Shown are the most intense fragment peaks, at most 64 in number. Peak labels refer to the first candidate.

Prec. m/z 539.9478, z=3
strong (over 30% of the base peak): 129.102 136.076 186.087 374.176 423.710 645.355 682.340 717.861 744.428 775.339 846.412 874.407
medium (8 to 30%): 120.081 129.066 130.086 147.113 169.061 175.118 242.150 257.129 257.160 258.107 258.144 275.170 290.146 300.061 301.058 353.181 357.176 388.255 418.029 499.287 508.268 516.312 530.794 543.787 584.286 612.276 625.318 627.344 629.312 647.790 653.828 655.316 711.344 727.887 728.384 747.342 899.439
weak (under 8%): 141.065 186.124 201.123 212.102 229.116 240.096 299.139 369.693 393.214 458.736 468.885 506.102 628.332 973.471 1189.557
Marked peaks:
m/z 147.113: y1
m/z 275.170: y2
m/z 388.255: y3
m/z 516.312: y4
m/z 645.355: y5
m/z 744.428: y6
m/z 727.887: y11^2+
m/z 612.276: b4
m/z 775.339: b5
m/z 874.407: b6
m/z 973.471: b7
m/z 129.102: y1-H2O
m/z 130.086: y1-NH3
m/z 257.160: y2-H2O
m/z 258.144: y2-NH3
m/z 499.287: y4-NH3
m/z 627.344: y5-H2O
m/z 628.332: y5-NH3
m/z 299.139: a2
m/z 747.342: a5
m/z 846.412: a6
m/z 357.176: internal-VEQ
m/z 136.076: immonium Y
m/z 728.384: y11^2+ M+1
Candidate: YYREYVVEQLQK
Probability: 0.99
Mods: none
Formula: C75H112N18O22
Theoretical neutral mass: 1616.8199 Da
Share of listed intensity explained: 50%
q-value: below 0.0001
Protein: Spore cortex-lytic enzyme (BATR1942_09345, A0ABM5LYN7)
Position in protein: 103-114
Protein's organism: Bacillus atrophaeus
Precursor neutral mass: 1616.822 Da

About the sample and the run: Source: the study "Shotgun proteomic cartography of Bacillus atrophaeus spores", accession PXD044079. In terms of species, the sample is from Bacillus atrophaeus ATCC 9372. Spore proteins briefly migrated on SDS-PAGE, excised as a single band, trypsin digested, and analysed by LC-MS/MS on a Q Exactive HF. Experimental condition: strain: ATCC 9372; material: spores; extract: SDS-PAGE single band, trypsin digest. Peptides were produced with trypsin as the protease. Instrument for these spectra: Q Exactive HF.